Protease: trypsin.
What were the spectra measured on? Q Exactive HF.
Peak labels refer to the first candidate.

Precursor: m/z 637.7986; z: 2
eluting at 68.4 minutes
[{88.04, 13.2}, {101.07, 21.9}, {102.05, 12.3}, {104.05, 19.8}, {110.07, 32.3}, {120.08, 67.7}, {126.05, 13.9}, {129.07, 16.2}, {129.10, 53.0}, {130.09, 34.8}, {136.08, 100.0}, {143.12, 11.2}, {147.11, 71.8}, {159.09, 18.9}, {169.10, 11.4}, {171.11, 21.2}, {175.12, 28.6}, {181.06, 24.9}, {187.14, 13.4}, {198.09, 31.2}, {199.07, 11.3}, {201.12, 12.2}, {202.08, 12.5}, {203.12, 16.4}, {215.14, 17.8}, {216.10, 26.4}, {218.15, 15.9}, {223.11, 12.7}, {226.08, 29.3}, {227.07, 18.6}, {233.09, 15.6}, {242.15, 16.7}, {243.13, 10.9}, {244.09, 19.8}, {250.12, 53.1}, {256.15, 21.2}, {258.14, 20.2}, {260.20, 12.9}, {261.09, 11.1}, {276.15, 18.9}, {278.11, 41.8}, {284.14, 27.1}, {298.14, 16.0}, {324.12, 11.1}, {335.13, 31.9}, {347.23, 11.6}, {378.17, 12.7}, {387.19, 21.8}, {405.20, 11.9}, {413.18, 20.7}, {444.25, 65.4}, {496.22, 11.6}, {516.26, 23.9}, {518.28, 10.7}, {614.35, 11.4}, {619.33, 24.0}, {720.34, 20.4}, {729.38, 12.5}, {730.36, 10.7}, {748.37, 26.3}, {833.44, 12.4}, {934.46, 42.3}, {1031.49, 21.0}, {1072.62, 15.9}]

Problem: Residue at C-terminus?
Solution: K, that is, lysine.

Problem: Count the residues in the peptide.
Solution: Residues: 10.

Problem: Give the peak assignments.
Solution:
y(1) 147.11
y(2) 276.15
y(3) 405.20
y(4) 518.28
y(5) 619.33
y(6) 748.37
y(7) 934.46
y(8) 1031.49
y(8)++ 516.26
b(2) 244.09
y(1)-H2O 129.10
y(1)-NH3 130.09
y(2)-H2O 258.14
y(3)-H2O 387.19
y(6)-H2O 730.36
b(2)-H2O 226.08
b(2)-NH3 227.07
b(3)-NH3 324.12
a(1) 101.07
a(2) 216.10
internal PWE 413.18
Imm-D 88.04
Imm-E 102.05
Imm-W 159.09

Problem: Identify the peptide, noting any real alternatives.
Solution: QDPWETIEEK
ID confidence: almost certain, 99%

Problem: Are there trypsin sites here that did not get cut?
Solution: Zero missed sites.

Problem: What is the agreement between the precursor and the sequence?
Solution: The theoretical value, m/z 637.7986, yields a relative error of 0.0 ppm.